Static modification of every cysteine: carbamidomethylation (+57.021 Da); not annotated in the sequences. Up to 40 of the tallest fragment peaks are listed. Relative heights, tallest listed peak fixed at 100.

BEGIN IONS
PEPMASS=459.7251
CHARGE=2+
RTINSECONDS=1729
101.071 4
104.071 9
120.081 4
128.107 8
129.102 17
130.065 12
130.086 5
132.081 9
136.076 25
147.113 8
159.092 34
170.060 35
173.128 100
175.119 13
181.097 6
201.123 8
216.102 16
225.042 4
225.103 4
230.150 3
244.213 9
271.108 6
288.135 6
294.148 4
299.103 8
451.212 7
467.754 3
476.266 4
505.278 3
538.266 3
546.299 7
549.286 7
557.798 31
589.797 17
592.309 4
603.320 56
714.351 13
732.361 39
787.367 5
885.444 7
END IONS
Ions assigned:
175.12: y1+ +R
546.30: y5+
603.32: y6+ +G
732.36: y7+ +E
714.35: y7-H2O+
288.14: a2+
451.21: p-NH3++
159.09: Imm-W
Best match: WEGGNTVR, probability 0.99
Modified residues: none
Molecular formula: C39H59N13O13
Theoretical neutral mass: 917.4355 Da
Precursor mass error: +0.1 ppm
Intensity explained: 31%
Bond coverage: 4 of 7
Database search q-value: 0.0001
Observed mass: 917.436 Da

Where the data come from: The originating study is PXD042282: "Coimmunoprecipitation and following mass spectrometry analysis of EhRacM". Material from Entamoeba histolytica HM-1:IMSS was analysed. DSP crosslinking, anti-HA agarose immunoprecipitation, HA-peptide elution; SP3 cleanup, reduction/alkylation, on-bead trypsin digestion; nanoLC C18 reverse-phase, Orbitrap Fusion Lumos DDA with HCD; Mascot/Scaffold search. Proteins were subjected to digestion with trypsin. Which instrument? Orbitrap Fusion Lumos.